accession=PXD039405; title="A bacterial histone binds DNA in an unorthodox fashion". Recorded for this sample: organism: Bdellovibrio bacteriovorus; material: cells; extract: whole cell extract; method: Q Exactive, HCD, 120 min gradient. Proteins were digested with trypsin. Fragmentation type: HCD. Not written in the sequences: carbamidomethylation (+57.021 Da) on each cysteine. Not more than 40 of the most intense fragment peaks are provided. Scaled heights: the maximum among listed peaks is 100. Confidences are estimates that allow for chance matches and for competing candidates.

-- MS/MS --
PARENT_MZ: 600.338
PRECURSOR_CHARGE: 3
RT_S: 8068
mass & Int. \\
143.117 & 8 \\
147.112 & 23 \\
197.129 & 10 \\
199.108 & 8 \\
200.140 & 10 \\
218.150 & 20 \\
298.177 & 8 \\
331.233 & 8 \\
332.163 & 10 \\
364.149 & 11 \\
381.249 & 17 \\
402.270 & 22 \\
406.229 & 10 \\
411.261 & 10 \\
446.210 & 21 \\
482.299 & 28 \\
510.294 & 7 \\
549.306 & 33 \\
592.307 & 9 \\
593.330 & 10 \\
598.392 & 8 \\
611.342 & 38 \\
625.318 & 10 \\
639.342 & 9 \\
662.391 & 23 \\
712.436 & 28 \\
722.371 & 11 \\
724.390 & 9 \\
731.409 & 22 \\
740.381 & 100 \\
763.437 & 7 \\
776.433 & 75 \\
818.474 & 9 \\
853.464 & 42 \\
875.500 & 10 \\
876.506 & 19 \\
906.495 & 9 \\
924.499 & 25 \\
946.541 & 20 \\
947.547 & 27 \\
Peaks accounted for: [(147.112, "y1"), (197.129, "internal-PV"), (199.108, "b2"), (200.140, "y2-H2O"), (218.150, "y2"), (298.177, "b3"), (331.233, "y3"), (332.163, "internal-LM(ox)A"), (381.249, "internal-PVLA"), (402.270, "y4"), (411.261, "b4"), (446.210, "internal-NLM(ox)A"), (482.299, "b5"), (510.294, "internal-PVLAE"), (549.306, "y5"), (593.330, "b6-H2O"), (598.392, "y6-CH4SO"), (611.342, "b6"), (662.391, "y6"), (712.436, "y7-CH4SO"), (722.371, "b7-H2O"), (740.381, "b7"), (776.433, "y7"), (853.464, "b8"), (875.500, "y8"), (906.495, "b9-H2O"), (924.499, "b9"), (946.541, "y9")]
Call: TPVLAEELAVNLM(ox)AIAK [98%]
PTMs: oxidation on M13; Formula: C80H139N19O25S; Theoretical neutral mass: 1797.9910 Da; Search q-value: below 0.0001; Source protein: thymidine phosphorylase (B9G79_00445, A0A1Z3N3V4); Position in protein: 212-228; Organism: Bdellovibrio bacteriovorus; Observed mass: 1797.992 Da; Order not fixed by the main ion series: T1-P2